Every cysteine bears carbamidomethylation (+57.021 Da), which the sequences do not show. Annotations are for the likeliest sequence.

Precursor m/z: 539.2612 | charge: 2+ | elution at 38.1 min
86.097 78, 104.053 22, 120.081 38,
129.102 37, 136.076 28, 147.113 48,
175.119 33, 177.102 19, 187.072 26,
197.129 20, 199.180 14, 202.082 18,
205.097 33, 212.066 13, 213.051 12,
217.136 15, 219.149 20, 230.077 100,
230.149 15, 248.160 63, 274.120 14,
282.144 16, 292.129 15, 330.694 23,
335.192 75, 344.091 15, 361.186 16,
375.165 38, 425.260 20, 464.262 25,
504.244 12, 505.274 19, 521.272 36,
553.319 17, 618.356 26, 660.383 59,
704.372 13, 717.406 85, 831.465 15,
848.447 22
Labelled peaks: 104.053 = immonium M | 120.081 = immonium F | 175.119 = y1 | 202.082 = a2 | 212.066 = b2-H2O | 213.051 = b2-NH3 | 230.077 = b2 | 330.694 = y6 2+ | 344.091 = b3-NH3 | 464.262 = y4 | 660.383 = y6 | 717.406 = y7 | 848.447 = y8
Putative peptide: DNMGPVAAFR (very strong, 99%)
Chemical formula: C46H72N14O14S
Explained intensity: 38%
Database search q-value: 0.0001
Stretches of unproven order: D1-N2, P5-V6, A7-F9

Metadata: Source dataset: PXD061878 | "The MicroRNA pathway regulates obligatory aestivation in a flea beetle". Derived from Psylliodes chrysocephalus. The sample: material: whole body, adult females (pool of 4). Digestion: trypsin. Tandem mass spectra were obtained on Q Exactive by means of HCD fragmentation.